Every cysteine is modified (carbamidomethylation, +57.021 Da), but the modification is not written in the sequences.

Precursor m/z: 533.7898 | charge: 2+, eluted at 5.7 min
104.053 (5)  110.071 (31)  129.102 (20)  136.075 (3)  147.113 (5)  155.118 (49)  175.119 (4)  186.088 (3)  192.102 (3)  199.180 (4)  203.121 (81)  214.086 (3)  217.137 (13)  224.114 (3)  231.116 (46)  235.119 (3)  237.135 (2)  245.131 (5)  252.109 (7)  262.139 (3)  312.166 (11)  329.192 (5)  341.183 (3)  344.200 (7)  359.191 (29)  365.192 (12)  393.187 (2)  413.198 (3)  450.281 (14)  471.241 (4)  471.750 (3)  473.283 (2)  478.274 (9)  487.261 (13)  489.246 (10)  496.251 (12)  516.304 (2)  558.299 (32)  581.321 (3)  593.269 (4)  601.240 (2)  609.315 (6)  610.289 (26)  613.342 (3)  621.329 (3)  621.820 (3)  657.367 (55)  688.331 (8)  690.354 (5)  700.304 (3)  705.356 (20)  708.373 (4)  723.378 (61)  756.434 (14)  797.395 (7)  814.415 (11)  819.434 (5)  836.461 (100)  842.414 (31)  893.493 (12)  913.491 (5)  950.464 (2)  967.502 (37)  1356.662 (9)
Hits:
1) VMILNHPDK, 99%
PTMs: none | Molecular formula: C47H79N13O13S | Monoisotopic mass: 1065.5641 Da | Mass error: +0.9 ppm | Share of listed intensity explained: 58% | Bond coverage: 8 of 8 | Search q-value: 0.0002 | Residues whose order the peaks leave open: none
Assigned peaks: 147.11 [y1]; 262.14 [y2]; 359.19 [y3]; 496.25 [y4]; 610.29 [y5]; 723.38 [y6]; 836.46 [y7]; 967.50 [y8]; 231.12 [b2]; 344.20 [b3]; 129.10 [y1-H2O]; 341.18 [y3-H2O]; 593.27 [y5-NH3]; 819.43 [y7-NH3]; 203.12 [a2]; 217.14 [int. MI-CO]; 224.11 [int. NH-CO]; 235.12 [int. HP]; 245.13 [int. MI]; 252.11 [int. NH]; 365.19 [int. LNH]; 478.27 [int. ILNH]; 104.05 [Imm-M]; 110.07 [Imm-H]

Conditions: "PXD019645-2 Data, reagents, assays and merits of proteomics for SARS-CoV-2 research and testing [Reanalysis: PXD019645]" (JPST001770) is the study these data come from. The peptides come from proteins digested with trypsin. The mass spectrometer was Orbitrap Fusion Lumos.